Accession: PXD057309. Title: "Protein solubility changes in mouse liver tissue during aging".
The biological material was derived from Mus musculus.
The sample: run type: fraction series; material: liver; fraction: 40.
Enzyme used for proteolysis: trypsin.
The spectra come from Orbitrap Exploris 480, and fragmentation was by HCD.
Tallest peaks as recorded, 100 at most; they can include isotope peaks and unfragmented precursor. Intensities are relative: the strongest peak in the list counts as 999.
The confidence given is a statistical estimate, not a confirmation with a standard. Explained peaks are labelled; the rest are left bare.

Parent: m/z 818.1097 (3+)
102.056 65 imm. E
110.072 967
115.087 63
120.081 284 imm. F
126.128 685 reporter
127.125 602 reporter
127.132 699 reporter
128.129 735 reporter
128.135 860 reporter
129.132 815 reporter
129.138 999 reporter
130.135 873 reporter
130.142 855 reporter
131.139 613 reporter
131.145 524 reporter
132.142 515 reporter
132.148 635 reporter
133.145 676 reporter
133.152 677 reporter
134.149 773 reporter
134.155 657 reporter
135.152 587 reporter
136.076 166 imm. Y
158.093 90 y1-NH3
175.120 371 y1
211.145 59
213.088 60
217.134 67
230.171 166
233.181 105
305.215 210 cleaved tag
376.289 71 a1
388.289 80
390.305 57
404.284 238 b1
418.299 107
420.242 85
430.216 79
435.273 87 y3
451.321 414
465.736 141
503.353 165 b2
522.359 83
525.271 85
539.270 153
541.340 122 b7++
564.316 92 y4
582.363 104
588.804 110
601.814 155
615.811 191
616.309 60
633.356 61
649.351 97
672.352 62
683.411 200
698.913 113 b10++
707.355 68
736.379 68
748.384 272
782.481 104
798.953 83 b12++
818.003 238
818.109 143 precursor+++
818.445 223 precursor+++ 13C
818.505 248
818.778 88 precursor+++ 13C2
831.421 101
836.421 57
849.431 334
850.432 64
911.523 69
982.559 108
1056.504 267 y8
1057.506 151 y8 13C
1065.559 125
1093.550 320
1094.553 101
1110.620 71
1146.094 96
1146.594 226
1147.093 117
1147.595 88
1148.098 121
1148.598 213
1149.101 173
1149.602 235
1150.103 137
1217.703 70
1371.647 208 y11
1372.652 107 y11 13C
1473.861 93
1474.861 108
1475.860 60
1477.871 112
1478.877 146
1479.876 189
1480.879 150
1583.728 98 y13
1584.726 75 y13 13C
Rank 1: [+304.2071]-VVPIRPDLSDAEYEELFR (99%)
Mods: a TMTpro tag on the N-terminus | Elemental formula: C105[13C]7H175N25[15N]2O34 | Explained intensity: 66% | Bonds covered: 9 of 17 | Protein: Gamma-glutamyl hydrolase (Ggh, Q9Z0L8) | Location: 70-87 | Species: Mus musculus | Measured neutral mass: 2451.307 Da